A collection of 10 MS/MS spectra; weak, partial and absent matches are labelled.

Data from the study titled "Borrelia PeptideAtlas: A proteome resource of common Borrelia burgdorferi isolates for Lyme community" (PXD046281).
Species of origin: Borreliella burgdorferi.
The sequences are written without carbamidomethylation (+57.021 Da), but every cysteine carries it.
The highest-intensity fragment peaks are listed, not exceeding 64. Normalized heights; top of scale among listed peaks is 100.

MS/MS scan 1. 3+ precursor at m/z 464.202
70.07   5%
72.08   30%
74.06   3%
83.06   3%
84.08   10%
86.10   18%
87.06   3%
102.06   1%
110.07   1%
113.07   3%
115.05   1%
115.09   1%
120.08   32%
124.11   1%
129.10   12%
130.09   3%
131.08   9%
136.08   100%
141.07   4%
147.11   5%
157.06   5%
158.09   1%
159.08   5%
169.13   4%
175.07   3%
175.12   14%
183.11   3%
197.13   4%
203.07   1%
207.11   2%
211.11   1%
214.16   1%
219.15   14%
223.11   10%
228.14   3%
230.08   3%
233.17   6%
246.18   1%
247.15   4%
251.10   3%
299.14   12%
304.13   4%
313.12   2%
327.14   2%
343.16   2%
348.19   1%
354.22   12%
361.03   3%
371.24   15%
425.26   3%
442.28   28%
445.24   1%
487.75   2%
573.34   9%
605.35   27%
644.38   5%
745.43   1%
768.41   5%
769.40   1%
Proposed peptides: no peptide assigned

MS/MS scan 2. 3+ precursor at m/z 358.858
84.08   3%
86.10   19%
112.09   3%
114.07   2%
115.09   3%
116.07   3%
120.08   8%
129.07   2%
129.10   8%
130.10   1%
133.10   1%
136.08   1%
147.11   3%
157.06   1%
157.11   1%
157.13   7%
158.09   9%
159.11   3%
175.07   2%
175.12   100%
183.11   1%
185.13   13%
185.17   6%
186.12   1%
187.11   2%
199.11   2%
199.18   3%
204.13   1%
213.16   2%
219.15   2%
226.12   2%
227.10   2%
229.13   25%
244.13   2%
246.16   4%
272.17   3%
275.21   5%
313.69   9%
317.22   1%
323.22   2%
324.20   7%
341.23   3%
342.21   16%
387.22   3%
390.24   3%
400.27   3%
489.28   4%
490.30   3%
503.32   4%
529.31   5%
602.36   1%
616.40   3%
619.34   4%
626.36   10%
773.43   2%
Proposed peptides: unknown

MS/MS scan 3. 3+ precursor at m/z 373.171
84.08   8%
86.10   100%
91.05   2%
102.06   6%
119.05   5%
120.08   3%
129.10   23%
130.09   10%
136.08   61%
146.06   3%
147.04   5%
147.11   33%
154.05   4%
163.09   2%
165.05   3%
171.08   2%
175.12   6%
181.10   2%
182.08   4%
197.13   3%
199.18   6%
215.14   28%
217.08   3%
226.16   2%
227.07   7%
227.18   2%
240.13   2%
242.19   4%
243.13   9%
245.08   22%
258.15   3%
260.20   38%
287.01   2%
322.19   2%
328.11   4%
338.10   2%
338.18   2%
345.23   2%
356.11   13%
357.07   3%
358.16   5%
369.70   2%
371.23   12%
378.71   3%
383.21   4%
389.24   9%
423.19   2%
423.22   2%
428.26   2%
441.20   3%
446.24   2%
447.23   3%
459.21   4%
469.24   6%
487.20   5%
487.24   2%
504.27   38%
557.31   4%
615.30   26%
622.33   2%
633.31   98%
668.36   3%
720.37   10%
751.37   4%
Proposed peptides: unassigned

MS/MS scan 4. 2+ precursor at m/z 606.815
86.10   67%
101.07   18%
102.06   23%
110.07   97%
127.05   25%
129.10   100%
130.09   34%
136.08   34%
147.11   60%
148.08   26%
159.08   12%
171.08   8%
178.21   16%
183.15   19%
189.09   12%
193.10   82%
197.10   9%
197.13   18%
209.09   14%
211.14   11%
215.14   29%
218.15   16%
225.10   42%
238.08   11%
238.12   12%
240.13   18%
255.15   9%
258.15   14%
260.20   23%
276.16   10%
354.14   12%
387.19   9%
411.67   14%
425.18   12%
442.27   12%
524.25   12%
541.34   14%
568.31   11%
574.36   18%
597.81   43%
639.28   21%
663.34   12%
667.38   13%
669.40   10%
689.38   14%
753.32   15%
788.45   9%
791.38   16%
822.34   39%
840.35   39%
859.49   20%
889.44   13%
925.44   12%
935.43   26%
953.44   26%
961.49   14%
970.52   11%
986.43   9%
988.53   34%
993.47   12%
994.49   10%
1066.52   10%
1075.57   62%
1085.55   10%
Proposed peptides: none found

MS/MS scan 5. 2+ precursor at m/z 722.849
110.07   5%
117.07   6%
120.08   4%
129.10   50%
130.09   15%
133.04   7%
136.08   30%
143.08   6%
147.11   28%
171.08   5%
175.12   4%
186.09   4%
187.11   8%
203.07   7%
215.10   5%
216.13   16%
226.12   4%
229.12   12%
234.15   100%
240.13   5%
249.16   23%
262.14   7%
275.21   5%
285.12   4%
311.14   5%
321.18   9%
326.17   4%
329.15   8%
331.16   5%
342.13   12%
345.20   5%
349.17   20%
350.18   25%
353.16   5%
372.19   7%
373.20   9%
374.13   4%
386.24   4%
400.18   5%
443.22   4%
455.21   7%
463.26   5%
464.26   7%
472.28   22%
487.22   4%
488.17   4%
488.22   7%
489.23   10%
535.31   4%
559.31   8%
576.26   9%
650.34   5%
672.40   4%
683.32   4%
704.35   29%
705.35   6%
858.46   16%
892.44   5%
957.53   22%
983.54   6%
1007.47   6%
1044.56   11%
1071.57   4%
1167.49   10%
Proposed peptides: no peptide assigned

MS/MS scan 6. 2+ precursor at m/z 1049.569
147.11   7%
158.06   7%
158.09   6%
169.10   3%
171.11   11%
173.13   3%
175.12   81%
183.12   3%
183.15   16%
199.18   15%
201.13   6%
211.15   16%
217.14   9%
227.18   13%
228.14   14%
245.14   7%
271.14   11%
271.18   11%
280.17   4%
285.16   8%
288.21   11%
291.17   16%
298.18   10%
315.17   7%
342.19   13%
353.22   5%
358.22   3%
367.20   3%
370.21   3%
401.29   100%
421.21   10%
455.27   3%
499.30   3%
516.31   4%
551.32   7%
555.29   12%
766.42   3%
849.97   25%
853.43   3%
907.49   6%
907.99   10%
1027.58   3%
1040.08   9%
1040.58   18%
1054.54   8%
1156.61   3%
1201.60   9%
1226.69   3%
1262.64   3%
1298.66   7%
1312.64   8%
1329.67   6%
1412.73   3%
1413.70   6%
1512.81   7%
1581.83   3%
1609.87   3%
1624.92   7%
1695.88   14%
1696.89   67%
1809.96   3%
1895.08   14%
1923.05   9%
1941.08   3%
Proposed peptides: unknown

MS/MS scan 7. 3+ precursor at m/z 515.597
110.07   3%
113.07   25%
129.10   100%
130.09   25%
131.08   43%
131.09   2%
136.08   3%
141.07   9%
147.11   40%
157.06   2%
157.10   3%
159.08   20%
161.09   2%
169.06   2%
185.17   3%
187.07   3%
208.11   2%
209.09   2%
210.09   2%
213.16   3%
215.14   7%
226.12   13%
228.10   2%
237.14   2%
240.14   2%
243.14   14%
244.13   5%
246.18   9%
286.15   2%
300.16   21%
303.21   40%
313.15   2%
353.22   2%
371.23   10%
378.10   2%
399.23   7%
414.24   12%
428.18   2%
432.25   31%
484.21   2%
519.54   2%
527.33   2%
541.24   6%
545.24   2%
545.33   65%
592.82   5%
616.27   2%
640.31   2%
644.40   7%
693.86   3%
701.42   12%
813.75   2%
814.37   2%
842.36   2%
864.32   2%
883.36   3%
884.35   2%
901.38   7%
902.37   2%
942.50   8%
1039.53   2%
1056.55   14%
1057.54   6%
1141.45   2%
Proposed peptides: no peptide assigned

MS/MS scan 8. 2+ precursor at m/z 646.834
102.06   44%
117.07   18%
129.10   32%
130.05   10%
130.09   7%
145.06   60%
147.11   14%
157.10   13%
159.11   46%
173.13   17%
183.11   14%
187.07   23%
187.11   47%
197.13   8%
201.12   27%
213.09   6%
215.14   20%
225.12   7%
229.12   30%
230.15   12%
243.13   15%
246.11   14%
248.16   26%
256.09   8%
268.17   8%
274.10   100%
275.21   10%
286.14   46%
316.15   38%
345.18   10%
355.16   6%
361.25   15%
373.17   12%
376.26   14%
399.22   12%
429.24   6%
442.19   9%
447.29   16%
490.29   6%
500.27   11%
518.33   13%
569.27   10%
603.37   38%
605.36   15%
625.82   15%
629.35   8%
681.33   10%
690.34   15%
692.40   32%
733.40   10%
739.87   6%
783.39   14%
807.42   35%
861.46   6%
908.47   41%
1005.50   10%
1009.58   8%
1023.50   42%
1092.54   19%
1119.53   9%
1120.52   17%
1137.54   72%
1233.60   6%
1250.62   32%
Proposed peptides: no peptide assigned

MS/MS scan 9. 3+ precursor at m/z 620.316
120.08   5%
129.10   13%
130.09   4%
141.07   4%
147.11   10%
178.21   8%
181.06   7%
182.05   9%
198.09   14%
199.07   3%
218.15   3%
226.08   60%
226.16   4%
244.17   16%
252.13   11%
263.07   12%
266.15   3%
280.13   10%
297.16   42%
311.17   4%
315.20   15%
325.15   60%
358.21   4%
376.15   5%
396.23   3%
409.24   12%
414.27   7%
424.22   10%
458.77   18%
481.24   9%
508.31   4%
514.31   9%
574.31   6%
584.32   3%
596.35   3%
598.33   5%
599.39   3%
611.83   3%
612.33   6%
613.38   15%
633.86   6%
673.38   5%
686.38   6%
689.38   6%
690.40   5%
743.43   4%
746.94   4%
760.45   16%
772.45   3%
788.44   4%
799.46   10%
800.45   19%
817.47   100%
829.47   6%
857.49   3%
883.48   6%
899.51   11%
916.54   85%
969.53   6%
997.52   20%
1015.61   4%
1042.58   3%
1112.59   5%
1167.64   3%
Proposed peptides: no confident match

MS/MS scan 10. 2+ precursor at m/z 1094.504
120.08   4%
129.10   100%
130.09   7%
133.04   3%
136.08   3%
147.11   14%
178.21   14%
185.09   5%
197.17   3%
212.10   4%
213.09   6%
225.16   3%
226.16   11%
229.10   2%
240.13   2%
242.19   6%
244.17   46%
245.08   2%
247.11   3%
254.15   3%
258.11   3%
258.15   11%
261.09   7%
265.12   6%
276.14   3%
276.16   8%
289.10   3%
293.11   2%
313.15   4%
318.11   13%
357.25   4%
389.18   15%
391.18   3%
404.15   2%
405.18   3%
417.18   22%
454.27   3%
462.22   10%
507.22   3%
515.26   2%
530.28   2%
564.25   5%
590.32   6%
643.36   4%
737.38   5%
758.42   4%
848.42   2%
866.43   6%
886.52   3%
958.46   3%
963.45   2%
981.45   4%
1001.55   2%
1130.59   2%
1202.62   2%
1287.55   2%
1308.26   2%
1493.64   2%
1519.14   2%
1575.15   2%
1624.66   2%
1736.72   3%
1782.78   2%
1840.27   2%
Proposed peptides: unidentified